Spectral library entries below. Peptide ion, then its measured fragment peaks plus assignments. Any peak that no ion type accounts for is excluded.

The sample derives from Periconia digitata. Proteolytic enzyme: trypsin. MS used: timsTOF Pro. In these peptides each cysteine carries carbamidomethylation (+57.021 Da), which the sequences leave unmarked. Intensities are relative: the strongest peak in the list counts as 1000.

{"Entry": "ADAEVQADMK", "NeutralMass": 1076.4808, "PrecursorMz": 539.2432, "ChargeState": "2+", "ms2": [[201.084, 19, "AE internal"], [278.148, 34, "y(2)"], [315.126, 23, "QAD internal"], [387.149, 44, "b(4)"], [393.178, 26, "y(3)"], [415.177, 31, "DAEV internal"], [464.214, 172, "y(4)"], [486.212, 43, "b(5)"], [494.717, 18, "y(9)-H2O^2+"], [574.261, 144, "y(5)-H2O"], [575.247, 63, "y(5)-NH3"], [592.271, 575, "y(5)"], [614.274, 78, "b(6)"], [691.340, 1000, "y(6)"], [783.309, 23, "b(8)-NH3"], [820.381, 672, "y(7)"], [891.420, 862, "y(8)"], [1006.449, 266, "y(9)"]]}
Confidence in the match: 0.99

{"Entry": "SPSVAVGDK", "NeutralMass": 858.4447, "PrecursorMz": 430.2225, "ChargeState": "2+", "ms2": [[319.158, 73, "y(3)"], [353.174, 22, "b(4)-H2O"], [355.193, 29, "PSVA internal"], [418.223, 76, "y(4)"], [421.220, 18, "p-H2O^2+"], [421.714, 46, "p-NH3^2+"], [442.236, 26, "b(5)"], [489.264, 348, "y(5)"], [513.303, 29, "a(6)"], [541.290, 18, "b(6)"], [588.336, 209, "y(6)"], [657.343, 45, "y(7)-H2O"], [658.344, 124, "y(7)-NH3"], [675.362, 1000, "y(7)"], [695.331, 21, "b(8)-H2O"], [772.417, 469, "y(8)"], [859.441, 145, "p"]]}
Confidence in the match: 0.99

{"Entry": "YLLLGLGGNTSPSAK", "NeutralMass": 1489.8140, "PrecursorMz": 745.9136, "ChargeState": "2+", "ms2": [[277.150, 128, "b(2)"], [390.237, 297, "b(3)"], [402.232, 106, "y(4)"], [489.263, 35, "y(5)"], [494.755, 24, "y(11)^2+"], [503.322, 43, "b(4)"], [560.342, 197, "b(5)"], [590.308, 28, "y(6)"], [607.832, 201, "y(13)^2+"], [704.355, 57, "y(7)"], [730.448, 63, "b(7)"], [761.372, 141, "y(8)"], [818.397, 706, "y(9)"], [931.478, 242, "y(10)"], [984.537, 24, "b(10)-H2O"], [988.501, 1000, "y(11)"], [1072.581, 29, "b(11)-NH3"], [1083.577, 56, "y(12)-H2O"], [1101.579, 600, "y(12)"], [1214.660, 115, "y(13)"], [1490.811, 574, "p"]]}
Confidence in the match: 0.99